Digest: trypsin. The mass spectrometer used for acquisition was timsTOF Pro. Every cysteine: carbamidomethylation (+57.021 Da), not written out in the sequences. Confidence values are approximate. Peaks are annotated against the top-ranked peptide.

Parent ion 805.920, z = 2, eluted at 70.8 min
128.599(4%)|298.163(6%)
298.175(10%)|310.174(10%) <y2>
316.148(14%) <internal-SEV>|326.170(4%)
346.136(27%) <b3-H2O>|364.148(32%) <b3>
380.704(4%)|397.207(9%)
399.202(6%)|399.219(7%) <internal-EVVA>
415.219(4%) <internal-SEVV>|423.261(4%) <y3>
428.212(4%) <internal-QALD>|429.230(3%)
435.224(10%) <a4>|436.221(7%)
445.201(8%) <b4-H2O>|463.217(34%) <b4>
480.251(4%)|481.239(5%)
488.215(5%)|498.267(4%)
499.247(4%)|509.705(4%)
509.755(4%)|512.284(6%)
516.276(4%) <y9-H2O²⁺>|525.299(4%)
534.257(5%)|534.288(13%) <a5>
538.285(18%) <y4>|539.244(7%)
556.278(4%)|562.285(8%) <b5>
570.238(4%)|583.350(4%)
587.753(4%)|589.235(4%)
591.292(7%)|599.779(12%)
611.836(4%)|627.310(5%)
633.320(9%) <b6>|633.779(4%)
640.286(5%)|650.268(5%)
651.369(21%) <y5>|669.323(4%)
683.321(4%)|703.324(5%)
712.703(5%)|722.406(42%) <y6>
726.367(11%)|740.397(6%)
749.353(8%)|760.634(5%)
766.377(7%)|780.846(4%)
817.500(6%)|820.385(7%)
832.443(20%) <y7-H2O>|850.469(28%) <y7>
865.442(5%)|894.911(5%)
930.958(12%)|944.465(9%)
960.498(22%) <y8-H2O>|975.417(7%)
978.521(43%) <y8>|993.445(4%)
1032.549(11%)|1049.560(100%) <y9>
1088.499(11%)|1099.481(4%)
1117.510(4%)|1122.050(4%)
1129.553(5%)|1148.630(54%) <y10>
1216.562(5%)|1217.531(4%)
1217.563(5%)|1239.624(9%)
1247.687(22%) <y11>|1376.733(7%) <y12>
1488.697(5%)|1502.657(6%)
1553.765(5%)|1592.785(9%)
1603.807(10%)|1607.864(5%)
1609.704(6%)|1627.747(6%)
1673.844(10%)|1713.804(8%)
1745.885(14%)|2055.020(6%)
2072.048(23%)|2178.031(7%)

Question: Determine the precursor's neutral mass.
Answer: 1609.825 Da, from (m/z − 1.00728) × 2.

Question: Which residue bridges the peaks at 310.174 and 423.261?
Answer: Gap: 113.087 | Match: leucine or isoleucine (L/I) | Residue mass: 113.084

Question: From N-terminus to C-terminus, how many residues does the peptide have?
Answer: Length: 14 residues.

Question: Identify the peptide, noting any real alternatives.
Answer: FSEVVAQQALDLYK [very strong]

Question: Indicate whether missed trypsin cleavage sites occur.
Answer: None present.